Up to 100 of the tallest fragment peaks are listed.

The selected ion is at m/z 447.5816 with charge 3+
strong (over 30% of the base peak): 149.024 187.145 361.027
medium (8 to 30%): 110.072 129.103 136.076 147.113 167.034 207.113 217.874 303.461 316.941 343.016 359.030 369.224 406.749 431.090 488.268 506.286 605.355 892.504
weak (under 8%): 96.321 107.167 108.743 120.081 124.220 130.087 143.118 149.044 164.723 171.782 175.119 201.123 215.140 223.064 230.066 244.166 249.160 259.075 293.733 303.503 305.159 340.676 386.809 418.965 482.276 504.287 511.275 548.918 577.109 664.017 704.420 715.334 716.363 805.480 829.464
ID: TIYASTVVHPPR
How sure: high
Lower-ranked matches: none
Modifications: none; Elemental formula: C61H97N17O17; Precursor mass error: -1.4 ppm; Bond coverage: 9 of 11; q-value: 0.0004; Source protein: Neural/ectodermal development factor IMP-L2 (ImpL2, Q09024); Location: 147-158; Precursor neutral mass: 1339.723 Da; Stretches of unproven order: T1-I2
Interpreted peaks: 110.072 imm. H, 136.076 imm. Y, 175.119 y1, 187.145 a2, 215.140 b2, 369.224 y3, 482.276 y9++, 506.286 y4, 605.355 y5, 704.420 y6, 805.480 y7, 892.504 y8

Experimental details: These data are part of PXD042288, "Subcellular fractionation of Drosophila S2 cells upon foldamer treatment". Biological source: Drosophila melanogaster. Recorded for this sample: material: cultured cells; medium: Schneider's Drosophila medium; time: 48 h. Proteins were subjected to digestion with trypsin. Which instrument and fragmentation? Q Exactive HF and HCD.